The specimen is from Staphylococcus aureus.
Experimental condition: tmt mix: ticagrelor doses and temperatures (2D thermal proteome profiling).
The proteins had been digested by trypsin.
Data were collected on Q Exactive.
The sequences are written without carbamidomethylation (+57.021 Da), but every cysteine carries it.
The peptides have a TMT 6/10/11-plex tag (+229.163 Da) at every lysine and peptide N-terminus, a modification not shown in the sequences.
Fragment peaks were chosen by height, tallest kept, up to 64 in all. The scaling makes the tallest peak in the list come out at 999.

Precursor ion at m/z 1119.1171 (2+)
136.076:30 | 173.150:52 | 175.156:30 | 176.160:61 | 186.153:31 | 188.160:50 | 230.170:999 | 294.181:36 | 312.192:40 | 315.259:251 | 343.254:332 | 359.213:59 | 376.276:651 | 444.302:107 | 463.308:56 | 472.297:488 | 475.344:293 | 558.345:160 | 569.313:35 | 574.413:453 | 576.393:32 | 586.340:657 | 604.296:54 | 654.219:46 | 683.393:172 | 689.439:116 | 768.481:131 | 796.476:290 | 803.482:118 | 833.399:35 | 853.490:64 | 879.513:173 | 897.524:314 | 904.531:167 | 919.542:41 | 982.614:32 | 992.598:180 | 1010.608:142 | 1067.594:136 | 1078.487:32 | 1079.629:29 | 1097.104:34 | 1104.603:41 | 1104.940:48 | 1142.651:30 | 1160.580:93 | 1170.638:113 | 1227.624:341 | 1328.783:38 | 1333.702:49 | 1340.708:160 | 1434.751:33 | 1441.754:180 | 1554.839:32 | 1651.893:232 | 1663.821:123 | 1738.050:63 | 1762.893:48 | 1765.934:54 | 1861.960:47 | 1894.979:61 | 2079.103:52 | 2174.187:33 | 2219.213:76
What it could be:
1. IENPLTICYTNDVVK - 0.99
Mods: only the fixed ones
Bonds covered: 14 of 14
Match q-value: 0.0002
Protein match: Hydroxyethylthiazole kinase (thiM, P66922)
Position in protein: 9-23
Taxon: Staphylococcus aureus
Order not fixed by the main ion series: none
Annotation: 136.076: immonium Y; 230.170: cleaved tag; 294.181: int PLT-H2O; 312.192: int PLT; 315.259: a1; 343.254: b1; 376.276: y1; 444.302: a2; 472.297: b2; 475.344: y2; 558.345: a3; 569.313: b3-NH3; 574.413: y3; 586.340: b3; 683.393: b4; 689.439: y4; 768.481: a5; 796.476: b5; 803.482: y5; 879.513: b6-H2O; 897.524: b6; 904.531: y6; 982.614: a7; 992.598: b7-H2O; 1010.608: b7; 1067.594: y7; 1142.651: a8; 1170.638: b8; 1227.624: y8; 1333.702: b9; 1340.708: y9; 1434.751: b10; 1441.754: y10; 1554.839: y11; 1651.893: y12; 1663.821: b12; 1762.893: b13; 1765.934: y13; 1861.960: b14; 1894.979: y14